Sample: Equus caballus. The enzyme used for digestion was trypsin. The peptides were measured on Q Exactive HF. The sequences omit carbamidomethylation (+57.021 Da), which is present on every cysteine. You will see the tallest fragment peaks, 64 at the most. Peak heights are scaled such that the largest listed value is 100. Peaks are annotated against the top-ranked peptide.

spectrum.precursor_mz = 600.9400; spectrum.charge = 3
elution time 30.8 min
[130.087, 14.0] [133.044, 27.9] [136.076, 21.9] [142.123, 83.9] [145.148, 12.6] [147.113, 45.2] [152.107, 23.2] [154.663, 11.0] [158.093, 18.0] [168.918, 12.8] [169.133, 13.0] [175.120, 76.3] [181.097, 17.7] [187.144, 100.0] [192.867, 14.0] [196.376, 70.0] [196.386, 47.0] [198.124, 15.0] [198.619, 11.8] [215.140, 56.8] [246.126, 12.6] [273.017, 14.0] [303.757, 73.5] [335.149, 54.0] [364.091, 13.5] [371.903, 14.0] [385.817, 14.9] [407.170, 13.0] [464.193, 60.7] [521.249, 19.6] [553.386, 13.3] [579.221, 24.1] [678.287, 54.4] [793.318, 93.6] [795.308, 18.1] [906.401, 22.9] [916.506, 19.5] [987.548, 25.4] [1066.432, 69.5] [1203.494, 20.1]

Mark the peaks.
175.120 [y1], 335.149 [y2], 464.193 [y3], 579.221 [y4], 678.287 [y5], 793.318 [y6], 906.401 [y7], 1066.432 [y8], 1203.494 [y9], 215.140 [b2], 158.093 [y1-NH3], 187.144 [a2], 521.249 [internal PQGTH], 133.044 [imm C(cam)]

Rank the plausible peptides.
LTPQGTHCIDVDECR
Assignment confidence: near certain

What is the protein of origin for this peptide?
Latent-transforming growth factor beta-binding protein 4 (LTBP4, A0A3Q2GSE1), residues 579 to 593.

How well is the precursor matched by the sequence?
theoretical_mz=600.9383; error=+2.8 ppm.